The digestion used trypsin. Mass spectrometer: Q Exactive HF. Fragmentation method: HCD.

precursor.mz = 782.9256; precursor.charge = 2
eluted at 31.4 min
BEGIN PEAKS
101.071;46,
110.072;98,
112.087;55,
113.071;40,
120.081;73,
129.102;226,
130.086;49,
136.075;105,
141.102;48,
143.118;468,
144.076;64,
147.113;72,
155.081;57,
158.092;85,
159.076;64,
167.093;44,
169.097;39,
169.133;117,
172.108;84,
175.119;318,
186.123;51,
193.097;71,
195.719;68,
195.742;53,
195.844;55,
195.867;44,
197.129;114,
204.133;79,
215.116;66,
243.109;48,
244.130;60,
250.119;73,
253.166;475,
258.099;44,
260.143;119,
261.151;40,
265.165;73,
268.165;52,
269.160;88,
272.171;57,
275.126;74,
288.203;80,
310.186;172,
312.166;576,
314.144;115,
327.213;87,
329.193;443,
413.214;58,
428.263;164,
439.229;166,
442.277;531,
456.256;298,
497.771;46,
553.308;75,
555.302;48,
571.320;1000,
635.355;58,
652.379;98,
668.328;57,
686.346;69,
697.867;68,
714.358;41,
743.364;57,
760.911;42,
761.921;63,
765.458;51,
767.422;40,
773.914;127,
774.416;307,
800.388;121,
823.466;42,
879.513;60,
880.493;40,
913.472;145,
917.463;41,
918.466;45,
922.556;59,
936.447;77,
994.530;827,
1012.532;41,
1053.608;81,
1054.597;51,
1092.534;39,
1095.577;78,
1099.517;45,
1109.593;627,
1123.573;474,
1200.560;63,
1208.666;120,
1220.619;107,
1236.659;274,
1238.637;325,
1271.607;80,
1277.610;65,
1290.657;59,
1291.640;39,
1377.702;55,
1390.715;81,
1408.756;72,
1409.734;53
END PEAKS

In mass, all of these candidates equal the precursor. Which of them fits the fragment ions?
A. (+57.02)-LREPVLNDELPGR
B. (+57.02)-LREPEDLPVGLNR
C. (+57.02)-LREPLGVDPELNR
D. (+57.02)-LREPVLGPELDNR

Final answer: A, (+57.02)-LREPVLNDELPGR.

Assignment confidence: probable
Fragment assignments:
mz,ion
112.087,imm(R-NH3)
143.118,a(1)
155.081,int. PG
158.092,y(1)-NH3
169.133,int. PV-CO
175.119,y(1)
197.129,int. PV
215.116,y(2)-NH3
268.165,int. LPG
310.186,b(2)-NH3
312.166,y(3)-NH3
327.213,b(2)
329.193,y(3)
428.263,a(3)
439.229,b(3)-NH3
442.277,y(4)
456.256,b(3)
497.771,b(8)^2
553.308,b(4)
555.302,y(10)^2
571.320,y(5)
635.355,b(5)-NH3
652.379,b(5)
668.328,int. PVLNDE
686.346,y(6)
697.867,y(12)^2
765.458,b(6)
773.914,precursor-H2O^2
774.416,precursor-NH3^2
800.388,y(7)
913.472,y(8)
994.530,b(8)
1012.532,y(9)
1095.577,a(9)
1109.593,y(10)
1123.573,b(9)
1208.666,a(10)
1220.619,y(11)-H2O
1236.659,b(10)
1238.637,y(11)
1377.702,y(12)-NH3